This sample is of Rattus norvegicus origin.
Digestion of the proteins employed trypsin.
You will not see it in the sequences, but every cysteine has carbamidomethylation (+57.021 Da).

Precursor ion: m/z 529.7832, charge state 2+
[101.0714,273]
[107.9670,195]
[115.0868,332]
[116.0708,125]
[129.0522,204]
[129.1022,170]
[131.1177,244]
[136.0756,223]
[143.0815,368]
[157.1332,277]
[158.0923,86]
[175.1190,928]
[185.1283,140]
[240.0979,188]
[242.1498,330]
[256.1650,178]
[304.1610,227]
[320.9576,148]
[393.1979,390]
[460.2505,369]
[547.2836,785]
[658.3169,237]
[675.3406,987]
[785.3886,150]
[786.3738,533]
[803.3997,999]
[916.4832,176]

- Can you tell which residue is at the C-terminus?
  Arginine (R)

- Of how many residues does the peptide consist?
  The peptide is 10 residues long.

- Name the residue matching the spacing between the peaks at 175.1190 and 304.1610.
  Gap: 129.0420 | Match: glutamate (E) | Residue mass: 129.0426

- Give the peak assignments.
  Q immonium at 101.0714 | a2 at 115.0868 | b2 at 143.0815 | internal-AI-CO at 157.1332 | y1-NH3 at 158.0923 | y1 at 175.1190 | internal-AI at 185.1283 | internal-IQ at 242.1498 | b3 at 256.1650 | y2 at 304.1610 | y7-H2O²⁺ at 393.1979 | y4 at 460.2505 | y5 at 547.2836 | y6-NH3 at 658.3169 | y6 at 675.3406 | y7-H2O at 785.3886 | y7-NH3 at 786.3738 | y7 at 803.3997 | y8 at 916.4832

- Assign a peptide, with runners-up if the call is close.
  {"AAIQQSGVER": 0.99}

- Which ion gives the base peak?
  m/z 803.3997 represents y7, namely the last 7 residues (QQSGVER), charge 1+.